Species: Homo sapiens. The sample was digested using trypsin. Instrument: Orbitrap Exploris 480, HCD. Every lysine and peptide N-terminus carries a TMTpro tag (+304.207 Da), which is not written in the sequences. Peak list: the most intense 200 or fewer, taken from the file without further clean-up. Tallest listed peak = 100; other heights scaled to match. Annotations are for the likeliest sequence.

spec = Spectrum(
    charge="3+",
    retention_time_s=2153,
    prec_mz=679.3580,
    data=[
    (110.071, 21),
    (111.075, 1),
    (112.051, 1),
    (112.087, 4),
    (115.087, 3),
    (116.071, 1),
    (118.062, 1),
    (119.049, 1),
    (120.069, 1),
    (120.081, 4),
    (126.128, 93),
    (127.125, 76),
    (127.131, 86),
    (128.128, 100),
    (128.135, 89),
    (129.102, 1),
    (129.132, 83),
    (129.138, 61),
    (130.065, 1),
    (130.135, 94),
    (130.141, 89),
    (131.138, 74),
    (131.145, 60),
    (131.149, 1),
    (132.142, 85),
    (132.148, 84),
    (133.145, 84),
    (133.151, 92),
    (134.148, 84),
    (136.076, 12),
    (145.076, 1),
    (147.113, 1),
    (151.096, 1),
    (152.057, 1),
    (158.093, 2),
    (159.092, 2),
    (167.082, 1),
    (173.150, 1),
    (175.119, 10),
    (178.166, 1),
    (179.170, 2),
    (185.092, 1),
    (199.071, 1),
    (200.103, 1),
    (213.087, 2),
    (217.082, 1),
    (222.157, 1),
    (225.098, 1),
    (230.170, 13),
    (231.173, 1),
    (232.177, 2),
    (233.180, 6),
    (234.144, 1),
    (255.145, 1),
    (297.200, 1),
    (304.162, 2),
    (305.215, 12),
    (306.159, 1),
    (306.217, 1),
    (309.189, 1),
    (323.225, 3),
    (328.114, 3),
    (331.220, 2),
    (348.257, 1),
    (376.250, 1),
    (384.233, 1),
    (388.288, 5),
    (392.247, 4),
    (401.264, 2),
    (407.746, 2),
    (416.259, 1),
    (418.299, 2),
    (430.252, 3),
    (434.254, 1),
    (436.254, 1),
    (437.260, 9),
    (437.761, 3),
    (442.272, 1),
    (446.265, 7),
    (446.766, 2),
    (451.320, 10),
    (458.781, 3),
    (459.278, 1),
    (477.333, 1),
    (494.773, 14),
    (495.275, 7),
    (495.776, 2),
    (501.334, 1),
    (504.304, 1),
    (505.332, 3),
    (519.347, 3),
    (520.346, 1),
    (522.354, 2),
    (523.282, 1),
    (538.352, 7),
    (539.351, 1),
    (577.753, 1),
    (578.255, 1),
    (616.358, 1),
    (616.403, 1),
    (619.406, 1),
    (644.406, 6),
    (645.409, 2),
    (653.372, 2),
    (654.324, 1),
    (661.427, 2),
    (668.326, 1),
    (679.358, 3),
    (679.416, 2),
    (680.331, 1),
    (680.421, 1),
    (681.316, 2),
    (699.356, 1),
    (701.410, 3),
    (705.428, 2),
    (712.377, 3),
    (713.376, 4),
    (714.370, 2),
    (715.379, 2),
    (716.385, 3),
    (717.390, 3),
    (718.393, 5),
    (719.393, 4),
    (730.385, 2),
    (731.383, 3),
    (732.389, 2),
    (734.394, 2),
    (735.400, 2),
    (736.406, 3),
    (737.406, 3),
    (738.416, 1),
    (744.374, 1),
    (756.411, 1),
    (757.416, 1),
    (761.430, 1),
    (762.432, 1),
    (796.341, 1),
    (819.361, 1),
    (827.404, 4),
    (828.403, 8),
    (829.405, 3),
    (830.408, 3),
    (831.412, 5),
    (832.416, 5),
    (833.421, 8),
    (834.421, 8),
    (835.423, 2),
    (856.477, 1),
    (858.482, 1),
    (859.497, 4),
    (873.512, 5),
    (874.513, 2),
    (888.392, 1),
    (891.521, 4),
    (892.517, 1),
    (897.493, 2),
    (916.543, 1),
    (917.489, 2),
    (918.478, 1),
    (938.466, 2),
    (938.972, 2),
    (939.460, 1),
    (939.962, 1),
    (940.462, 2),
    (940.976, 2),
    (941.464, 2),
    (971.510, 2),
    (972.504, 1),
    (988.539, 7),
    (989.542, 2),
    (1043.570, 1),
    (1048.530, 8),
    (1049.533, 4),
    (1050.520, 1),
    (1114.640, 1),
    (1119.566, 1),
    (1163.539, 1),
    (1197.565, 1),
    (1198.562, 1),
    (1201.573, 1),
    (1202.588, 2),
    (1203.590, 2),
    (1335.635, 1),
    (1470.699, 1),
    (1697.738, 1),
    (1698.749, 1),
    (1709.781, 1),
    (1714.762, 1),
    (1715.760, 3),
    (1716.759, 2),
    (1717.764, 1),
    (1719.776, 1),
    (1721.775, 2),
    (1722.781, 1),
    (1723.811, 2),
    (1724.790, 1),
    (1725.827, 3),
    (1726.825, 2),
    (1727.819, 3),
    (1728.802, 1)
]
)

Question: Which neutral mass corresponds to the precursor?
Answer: With 1.00728 as the proton mass, (m/z − 1.00728) × 3 = 2035.052 Da.

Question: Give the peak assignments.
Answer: [(112.087, "immonium R-NH3"), (126.128, "tag reporter"), (127.125, "tag reporter"), (127.131, "tag reporter"), (128.128, "tag reporter"), (128.135, "tag reporter"), (129.132, "tag reporter"), (129.138, "tag reporter"), (130.135, "tag reporter"), (130.141, "tag reporter"), (131.138, "tag reporter"), (131.145, "tag reporter"), (131.149, "tag reporter"), (132.142, "tag reporter"), (132.148, "tag reporter"), (133.145, "tag reporter"), (133.151, "tag reporter"), (134.148, "tag reporter"), (136.076, "immonium Y"), (305.215, "intact tag"), (306.217, "intact tag iso1"), (328.114, "int. PDN(deam)"), (331.220, "b3^2"), (392.247, "b1"), (437.260, "b5^2"), (437.761, "b5^2 iso1"), (451.320, "y1"), (477.333, "a2"), (494.773, "b6^2"), (495.275, "b6^2 iso1"), (495.776, "b6^2 iso2"), (505.332, "b2"), (538.352, "y2"), (539.351, "y2 iso1"), (644.406, "b3-NH3"), (645.409, "b3-NH3 iso1"), (661.427, "b3"), (668.326, "b9^2"), (679.358, "p^3"), (701.410, "y3"), (856.477, "b5-NH3"), (873.512, "b5"), (874.513, "b5 iso1"), (917.489, "y5"), (971.510, "b6-NH3"), (988.539, "b6"), (989.542, "b6 iso1"), (1048.530, "y6"), (1049.533, "y6 iso1")]

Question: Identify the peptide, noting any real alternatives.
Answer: {"SIRPDN(deam)MSEYSK": 0.99}

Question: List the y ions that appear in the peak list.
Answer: y1, y2, y3, y5 and y6.

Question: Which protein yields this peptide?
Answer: Histone deacetylase 1 (HDAC1, Q13547), residues 78 to 89 (not unique: other genes encoding it, 1).